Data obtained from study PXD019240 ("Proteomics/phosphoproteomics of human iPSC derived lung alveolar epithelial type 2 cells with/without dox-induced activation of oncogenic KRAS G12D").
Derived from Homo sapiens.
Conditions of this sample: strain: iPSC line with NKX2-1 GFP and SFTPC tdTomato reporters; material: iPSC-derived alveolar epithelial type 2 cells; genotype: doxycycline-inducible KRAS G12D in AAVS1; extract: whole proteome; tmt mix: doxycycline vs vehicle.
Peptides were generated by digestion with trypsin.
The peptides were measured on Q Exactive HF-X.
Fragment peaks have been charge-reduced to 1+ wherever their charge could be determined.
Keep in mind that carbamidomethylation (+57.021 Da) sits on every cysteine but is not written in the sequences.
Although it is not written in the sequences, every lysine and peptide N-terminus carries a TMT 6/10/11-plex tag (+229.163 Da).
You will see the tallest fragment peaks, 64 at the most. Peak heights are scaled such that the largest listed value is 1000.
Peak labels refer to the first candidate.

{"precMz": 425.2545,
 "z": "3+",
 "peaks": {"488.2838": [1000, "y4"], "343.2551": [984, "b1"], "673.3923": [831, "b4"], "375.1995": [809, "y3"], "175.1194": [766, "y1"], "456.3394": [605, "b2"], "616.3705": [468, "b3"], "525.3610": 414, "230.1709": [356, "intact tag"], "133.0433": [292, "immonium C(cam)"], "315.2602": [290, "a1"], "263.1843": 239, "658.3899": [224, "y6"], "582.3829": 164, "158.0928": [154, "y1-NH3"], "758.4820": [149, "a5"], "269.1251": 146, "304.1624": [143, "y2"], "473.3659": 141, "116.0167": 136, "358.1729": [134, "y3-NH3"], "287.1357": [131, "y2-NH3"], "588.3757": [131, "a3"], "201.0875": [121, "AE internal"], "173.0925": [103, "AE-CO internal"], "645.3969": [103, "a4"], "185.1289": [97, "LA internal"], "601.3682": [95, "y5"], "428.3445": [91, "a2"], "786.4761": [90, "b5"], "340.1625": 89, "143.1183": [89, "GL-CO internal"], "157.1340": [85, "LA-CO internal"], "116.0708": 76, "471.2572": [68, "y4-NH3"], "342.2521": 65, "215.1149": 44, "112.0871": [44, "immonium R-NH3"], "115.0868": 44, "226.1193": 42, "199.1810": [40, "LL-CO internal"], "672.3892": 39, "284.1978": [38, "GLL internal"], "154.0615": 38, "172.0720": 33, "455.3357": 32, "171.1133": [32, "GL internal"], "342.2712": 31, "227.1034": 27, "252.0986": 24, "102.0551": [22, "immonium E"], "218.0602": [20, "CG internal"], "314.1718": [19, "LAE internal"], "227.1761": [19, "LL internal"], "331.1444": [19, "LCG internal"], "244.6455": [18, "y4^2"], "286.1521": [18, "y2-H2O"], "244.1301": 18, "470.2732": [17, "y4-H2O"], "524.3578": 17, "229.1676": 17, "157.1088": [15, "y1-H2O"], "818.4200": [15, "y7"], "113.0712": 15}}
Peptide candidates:
1. LLCGLLAER (99%)
Chemical formula: C53[13C]4H101N14[15N]O15S | Calculated monoisotopic mass: 1272.7427 Da | Error: -0.8 ppm | Intensity explained: 82% | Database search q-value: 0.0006 | Protein's organism: Homo sapiens | Residues the ladder does not order: none